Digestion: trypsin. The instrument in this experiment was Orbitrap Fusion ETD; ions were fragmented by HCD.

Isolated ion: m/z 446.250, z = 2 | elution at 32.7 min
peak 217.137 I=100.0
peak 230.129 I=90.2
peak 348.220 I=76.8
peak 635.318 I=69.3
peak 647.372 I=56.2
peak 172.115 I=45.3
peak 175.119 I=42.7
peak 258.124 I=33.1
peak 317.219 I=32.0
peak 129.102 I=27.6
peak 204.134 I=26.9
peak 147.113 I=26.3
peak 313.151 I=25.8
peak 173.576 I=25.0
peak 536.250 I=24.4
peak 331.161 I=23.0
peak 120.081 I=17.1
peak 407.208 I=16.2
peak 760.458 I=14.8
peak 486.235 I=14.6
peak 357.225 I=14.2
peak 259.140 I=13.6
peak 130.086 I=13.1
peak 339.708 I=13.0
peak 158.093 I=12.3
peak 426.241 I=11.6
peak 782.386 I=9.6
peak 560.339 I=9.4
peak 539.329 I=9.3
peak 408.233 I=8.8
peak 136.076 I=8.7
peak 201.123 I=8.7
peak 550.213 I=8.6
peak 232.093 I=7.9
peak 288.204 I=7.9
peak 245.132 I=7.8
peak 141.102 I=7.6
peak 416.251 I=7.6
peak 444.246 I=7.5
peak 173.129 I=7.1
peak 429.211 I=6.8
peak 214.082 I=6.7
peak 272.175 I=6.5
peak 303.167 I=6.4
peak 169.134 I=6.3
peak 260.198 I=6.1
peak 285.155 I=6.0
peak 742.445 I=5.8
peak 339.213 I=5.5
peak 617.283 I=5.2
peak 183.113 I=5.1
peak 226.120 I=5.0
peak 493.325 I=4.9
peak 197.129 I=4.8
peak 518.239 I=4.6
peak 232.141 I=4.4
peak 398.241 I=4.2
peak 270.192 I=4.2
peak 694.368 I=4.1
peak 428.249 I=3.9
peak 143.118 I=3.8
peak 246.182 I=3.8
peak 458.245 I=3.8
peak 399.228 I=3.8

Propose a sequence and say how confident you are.
MLSGSVIGK, 0.99

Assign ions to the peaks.
y1-18	129.102
y1-17	130.086
y1	147.113
y2	204.134
internal SGS-18	214.082
a2	217.137
internal SGS	232.093
b2	245.132
y3	317.219
internal SGSV	331.161
y6	560.339
y7	647.372
y8-18	742.445
y8	760.458

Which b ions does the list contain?
b2.

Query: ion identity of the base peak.
The ion observed at m/z 217.137 is a2. It represents the first 2 residues (ML), charge 1+, minus CO.

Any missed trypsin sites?
The peptide contains none.